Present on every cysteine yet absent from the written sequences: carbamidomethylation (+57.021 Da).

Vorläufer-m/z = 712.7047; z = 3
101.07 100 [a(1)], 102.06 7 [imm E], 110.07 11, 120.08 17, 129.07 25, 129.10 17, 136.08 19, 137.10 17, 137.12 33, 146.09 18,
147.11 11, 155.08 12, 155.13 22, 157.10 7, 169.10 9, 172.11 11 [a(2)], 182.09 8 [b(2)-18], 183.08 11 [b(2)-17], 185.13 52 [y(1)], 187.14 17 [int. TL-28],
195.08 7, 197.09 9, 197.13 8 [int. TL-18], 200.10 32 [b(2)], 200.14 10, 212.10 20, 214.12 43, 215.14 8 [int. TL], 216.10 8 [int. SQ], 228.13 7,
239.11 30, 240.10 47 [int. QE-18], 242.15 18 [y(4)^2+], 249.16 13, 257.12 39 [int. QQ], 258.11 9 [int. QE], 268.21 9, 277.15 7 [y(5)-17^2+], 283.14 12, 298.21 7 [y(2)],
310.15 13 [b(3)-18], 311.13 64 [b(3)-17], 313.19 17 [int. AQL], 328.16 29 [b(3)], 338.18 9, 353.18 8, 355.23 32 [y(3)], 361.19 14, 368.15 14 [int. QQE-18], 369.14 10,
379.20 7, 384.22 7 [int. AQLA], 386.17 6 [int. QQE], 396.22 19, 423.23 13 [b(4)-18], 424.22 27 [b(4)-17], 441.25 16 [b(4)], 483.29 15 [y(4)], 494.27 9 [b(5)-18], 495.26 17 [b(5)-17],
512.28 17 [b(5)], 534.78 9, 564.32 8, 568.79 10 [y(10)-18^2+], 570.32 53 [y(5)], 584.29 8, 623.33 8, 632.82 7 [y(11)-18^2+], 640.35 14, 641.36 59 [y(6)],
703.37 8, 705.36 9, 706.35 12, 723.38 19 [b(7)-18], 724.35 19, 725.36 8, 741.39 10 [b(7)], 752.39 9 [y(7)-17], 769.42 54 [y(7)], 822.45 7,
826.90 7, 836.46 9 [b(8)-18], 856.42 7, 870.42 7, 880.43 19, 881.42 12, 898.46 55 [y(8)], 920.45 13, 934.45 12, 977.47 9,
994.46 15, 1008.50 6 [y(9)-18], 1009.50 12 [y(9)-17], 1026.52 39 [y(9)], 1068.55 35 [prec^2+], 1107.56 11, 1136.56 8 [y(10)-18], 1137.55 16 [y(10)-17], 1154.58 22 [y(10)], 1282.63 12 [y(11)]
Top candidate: QAQLAQTLQQQEQASQGLR[Label:13C(6)15N(4)] (very high)
Modified residues: a heavy SILAC label on R19
Calculated mass: 2135.0959 Da
Error: -1.7 ppm
Explained intensity: 63%
From protein: Nuclear mitotic apparatus protein 1 (NUMA1, Q14980)
Position in protein: 532-550
Taxon: Homo sapiens
Observed mass: 2135.092 Da
Stretches of unproven order: Q1-A2, Q6-T7

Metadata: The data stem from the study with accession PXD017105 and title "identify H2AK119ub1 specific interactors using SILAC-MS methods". Taxonomy: Homo sapiens. The sample: strain: HEK293T; material: nuclear extract pull-down; extract: mononucleosome pull-down, in-gel digest; bait: H2AK119ub1 mononucleosome and unmodified H2A mononucleosome mixed. Protein cleavage by trypsin. Run on Q Exactive, fragmented with HCD.